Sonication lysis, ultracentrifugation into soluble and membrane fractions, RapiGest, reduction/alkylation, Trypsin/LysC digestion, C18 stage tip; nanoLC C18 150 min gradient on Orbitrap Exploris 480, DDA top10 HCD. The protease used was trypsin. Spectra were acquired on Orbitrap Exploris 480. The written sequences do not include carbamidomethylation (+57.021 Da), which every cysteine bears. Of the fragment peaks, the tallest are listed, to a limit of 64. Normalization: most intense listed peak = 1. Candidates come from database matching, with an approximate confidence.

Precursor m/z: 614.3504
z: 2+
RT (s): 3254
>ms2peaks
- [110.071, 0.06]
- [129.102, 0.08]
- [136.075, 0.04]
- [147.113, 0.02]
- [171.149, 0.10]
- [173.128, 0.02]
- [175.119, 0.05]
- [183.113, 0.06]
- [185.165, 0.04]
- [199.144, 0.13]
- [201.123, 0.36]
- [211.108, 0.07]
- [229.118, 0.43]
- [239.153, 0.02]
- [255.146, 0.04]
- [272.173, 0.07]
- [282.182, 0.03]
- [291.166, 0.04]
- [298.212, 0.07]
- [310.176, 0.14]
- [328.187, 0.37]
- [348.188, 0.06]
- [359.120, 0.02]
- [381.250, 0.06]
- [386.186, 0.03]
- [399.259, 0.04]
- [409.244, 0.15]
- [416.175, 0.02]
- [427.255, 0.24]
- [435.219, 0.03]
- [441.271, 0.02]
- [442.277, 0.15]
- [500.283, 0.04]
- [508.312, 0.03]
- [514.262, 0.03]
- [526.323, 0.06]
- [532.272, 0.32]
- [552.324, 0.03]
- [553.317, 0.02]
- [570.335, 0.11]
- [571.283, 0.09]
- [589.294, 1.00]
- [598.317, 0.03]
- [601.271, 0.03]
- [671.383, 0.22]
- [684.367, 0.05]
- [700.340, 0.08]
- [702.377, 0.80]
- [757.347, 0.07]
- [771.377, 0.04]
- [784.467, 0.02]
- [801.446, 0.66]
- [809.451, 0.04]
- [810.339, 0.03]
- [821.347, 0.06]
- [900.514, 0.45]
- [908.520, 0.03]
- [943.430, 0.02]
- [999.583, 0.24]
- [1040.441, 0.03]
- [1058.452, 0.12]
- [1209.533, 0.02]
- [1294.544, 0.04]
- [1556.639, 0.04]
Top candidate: EVVVVIGPSGSGK [firm]
Formula: C54H94N14O18
Monoisotopic mass: 1226.6871 Da
Matched intensity: 76%
Cleavages seen: 10 of 12
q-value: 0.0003
Observed mass: 1226.686 Da
Order not shown by the fragments: E1-V2, S11-G12
Interpreted peaks: {"129.10": "y1-H2O", "147.11": "y1", "171.15": "internal-VV-CO", "199.14": "internal-VV", "201.12": "a2", "211.11": "b2-H2O", "229.12": "b2", "291.17": "y3", "298.21": "internal-VVV", "310.18": "b3-H2O", "328.19": "b3", "348.19": "y4", "399.26": "a4", "409.24": "b4-H2O", "427.26": "b4", "435.22": "y5", "508.31": "b5-H2O", "514.26": "y6-H2O", "526.32": "b5", "532.27": "y6", "571.28": "y7-H2O", "589.29": "y7", "684.37": "y8-H2O", "702.38": "y8", "801.45": "y9", "900.51": "y10", "999.58": "y11"}
Probable second peptide in the scan: TFHTGGVAGDDITQGLPR (3+), giving y1 175.12, y2 272.17, y4 442.28, y5 570.34, b6 601.27, y6 671.38, b7 700.34, b8 771.38, y7 784.47, b10 943.43, b11 1058.45